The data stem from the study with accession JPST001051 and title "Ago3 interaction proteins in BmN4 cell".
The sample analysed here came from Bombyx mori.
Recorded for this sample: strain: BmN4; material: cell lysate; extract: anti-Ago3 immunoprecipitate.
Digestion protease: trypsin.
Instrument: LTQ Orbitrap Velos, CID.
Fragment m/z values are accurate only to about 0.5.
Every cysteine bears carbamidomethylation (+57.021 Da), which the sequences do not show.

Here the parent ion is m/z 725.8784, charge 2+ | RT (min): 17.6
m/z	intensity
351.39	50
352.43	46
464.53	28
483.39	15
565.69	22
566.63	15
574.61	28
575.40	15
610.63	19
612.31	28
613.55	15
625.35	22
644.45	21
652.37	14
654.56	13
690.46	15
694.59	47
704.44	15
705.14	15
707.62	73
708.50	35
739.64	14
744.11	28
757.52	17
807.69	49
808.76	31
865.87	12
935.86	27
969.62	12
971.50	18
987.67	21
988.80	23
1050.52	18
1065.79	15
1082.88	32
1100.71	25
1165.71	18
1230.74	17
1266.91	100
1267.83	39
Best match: AITDDQLETIFGK
Certainty: confident
Modified residues: none | Elemental formula: C64H103N15O23 | Monoisotopic mass: 1449.7351 Da | Mass error: +4.9 ppm | Bonds covered: 8 of 12 | Order not shown by the fragments: E8-T9, F11-K13
Assigned peaks: 351.39 [y(3)] | 464.53 [y(4)] | 574.61 [y(10)-H2O^2] | 644.45 [b(6)] | 690.46 [y(12)^2] | 694.59 [y(6)] | 739.64 [b(7)-H2O] | 757.52 [b(7)] | 807.69 [y(7)] | 808.76 [y(7)+i] | 935.86 [y(8)] | 969.62 [b(9)-H2O] | 987.67 [b(9)] | 1100.71 [b(10)] | 1165.71 [y(10)] | 1230.74 [b(11)-NH3] | 1266.91 [y(11)] | 1267.83 [y(11)+i]